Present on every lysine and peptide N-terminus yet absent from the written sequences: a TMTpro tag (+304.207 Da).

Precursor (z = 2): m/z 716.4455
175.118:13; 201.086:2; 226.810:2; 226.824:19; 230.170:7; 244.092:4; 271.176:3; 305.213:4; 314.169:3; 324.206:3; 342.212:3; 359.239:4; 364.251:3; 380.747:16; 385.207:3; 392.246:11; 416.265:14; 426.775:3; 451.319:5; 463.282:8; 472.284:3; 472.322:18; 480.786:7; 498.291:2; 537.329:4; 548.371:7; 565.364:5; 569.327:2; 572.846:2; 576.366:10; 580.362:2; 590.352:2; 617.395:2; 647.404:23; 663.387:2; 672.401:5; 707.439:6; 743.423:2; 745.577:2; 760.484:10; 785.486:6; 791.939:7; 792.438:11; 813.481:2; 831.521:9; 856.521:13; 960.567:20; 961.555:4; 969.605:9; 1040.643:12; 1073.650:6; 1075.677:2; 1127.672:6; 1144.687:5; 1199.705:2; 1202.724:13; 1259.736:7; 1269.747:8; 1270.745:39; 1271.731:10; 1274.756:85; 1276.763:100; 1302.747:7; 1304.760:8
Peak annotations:
  175.118 y1 +R
  359.239 y3 +AI
  472.322 y4 +L
  672.401 y6 +AE
  785.486 y7 +L
  856.521 y8 +A
  969.605 y9 +L
  1040.643 y10 +A
  392.246 b1 +S
  463.282 b2 +A
  576.366 b3 +L
  647.404 b4 +A
  760.484 b5 +L
  831.521 b6 +A
  960.567 b7 +E
  1073.650 b8 +L
  1144.687 b9 +A
  271.176 y2-NH3
  342.212 y3-NH3
  364.251 a1
  548.371 a3
  707.439 parent-H2O++
  314.169 internal-LAE
  385.207 internal-ALAE
  305.213 cleaved tag
Leading candidate: SALALAELAIR 99%
Modifications: only the fixed ones
Calculated mass: 1430.8782 Da
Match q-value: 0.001
Observed mass: 1430.876 Da

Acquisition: Protein digestion was performed with trypsin. Run on Orbitrap Fusion Lumos.